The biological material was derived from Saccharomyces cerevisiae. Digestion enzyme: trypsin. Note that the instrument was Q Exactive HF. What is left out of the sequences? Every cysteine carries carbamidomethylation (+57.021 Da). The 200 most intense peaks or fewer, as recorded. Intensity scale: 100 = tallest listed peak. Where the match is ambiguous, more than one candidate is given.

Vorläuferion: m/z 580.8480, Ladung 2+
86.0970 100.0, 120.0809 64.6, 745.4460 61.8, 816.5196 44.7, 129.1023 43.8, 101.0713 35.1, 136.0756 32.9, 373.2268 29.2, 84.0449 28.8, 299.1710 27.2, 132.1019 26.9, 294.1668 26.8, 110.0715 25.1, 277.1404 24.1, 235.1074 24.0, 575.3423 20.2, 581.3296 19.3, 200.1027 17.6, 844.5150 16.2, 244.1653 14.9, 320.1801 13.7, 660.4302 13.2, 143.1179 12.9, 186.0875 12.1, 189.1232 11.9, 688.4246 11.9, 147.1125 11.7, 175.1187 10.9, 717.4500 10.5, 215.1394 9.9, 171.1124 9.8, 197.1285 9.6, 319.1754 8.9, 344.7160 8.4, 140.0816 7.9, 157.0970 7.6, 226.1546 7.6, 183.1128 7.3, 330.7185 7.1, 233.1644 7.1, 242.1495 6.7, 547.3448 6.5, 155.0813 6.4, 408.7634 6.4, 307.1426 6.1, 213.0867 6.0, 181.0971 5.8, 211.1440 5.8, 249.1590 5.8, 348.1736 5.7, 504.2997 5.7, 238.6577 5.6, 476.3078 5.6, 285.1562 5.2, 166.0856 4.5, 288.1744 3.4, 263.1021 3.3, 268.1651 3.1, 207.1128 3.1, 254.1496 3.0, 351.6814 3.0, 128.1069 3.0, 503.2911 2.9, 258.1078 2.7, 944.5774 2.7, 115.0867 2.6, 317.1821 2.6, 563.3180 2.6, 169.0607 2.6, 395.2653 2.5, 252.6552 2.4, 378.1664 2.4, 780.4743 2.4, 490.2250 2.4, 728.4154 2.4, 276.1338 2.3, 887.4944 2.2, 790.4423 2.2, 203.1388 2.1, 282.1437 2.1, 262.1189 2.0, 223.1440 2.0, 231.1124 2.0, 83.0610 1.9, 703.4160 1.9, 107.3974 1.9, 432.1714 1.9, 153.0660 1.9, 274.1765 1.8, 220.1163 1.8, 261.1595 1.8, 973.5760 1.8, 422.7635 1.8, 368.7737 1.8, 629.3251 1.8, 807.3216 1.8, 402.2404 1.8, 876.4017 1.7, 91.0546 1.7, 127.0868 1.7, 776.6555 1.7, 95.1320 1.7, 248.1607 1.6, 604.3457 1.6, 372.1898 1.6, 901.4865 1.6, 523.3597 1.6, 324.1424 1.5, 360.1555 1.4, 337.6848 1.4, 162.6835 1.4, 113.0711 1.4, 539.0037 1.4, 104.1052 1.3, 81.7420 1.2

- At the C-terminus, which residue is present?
  That is leucine or isoleucine (L/I).

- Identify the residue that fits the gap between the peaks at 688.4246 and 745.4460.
  Subtraction gives 57.0214, which matches the residue mass of glycine (G) (57.0215).

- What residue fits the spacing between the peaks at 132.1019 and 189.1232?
  The distance between the peaks is 57.0213, which fits the residue mass of glycine (G), 57.0215.

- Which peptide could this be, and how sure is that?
  1. HRPIALGVQGL - 0.99

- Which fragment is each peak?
  84.04 imm(Q-NH3), 86.10 imm(L/I), 101.07 imm(Q), 110.07 imm(H), 132.10 y1, 171.11 y2-H2O, 189.12 y2, 242.15 int ALG, 277.14 b2-NH3, 285.16 int GVQ, 288.17 b5++, 294.17 b2, 299.17 y3-H2O, 317.18 y3, 344.72 b6++, 373.23 b7++, 395.27 int PIAL, 422.76 b8++, 476.31 a4, 504.30 b4, 547.34 a5, 575.34 b5, 660.43 a6, 688.42 b6, 717.45 a7, 728.42 b7-NH3, 745.45 b7, 816.52 a8, 844.52 b8

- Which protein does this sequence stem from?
  Ribonucleoside-diphosphate reductase large chain 1 (RNR1, P21524), residues 502 to 512 (not unique: other genes encoding it, 1).

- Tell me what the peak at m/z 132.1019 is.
  At m/z 132.1019: y1, corresponding to the last residue (L), charge 1+.